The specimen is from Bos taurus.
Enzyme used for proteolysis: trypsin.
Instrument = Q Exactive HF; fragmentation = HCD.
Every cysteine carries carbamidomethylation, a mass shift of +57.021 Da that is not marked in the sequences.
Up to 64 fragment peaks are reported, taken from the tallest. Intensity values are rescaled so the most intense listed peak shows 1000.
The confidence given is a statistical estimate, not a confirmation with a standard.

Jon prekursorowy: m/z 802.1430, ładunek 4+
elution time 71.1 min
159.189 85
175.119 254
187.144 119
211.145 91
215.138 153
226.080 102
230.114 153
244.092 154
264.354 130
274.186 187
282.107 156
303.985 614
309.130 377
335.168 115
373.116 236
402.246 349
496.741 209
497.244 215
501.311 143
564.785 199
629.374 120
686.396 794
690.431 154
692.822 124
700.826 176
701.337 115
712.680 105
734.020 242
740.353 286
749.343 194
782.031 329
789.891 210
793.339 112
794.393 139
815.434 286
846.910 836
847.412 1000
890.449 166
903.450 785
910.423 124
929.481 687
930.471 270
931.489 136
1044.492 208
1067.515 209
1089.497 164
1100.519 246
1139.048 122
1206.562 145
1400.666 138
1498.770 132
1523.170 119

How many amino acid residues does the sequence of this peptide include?
A total of 28 residues.

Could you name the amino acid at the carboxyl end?
Arginine (R).

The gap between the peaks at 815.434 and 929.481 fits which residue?
The match is asparagine (N): gap 114.047, residue mass 114.043.

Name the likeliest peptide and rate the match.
{"NGHPVAENFRVEEVNLPDCVNEGQVQVR": 0.99}

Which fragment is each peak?
y1 175.119, internal-LP 211.145, internal-EN-H2O 226.080, internal-EN 244.092, y2 274.186, b3 309.130, internal-PDC 373.116, y3 402.246, y4 501.311, y5 629.374, y6 686.396, y12 2+ 700.826, b13 2+ 740.353, b14 2+ 789.891, y7 815.434, b15 2+ 846.910, b15 2+ M+1 847.412, b16 2+ 903.450, y8 929.481, b19 2+ 1089.497, b20 2+ 1139.048, y12 1400.666

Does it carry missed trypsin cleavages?
Missed sites: 1, after R10.

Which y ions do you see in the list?
y1, y2, y3, y4, y5, y6, y7, y8 and y12.

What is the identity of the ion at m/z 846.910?
The identity of the m/z 846.910 peak is b15 2+: the first 15 residues (NGHPVAENFRVEEVN), charge 2+.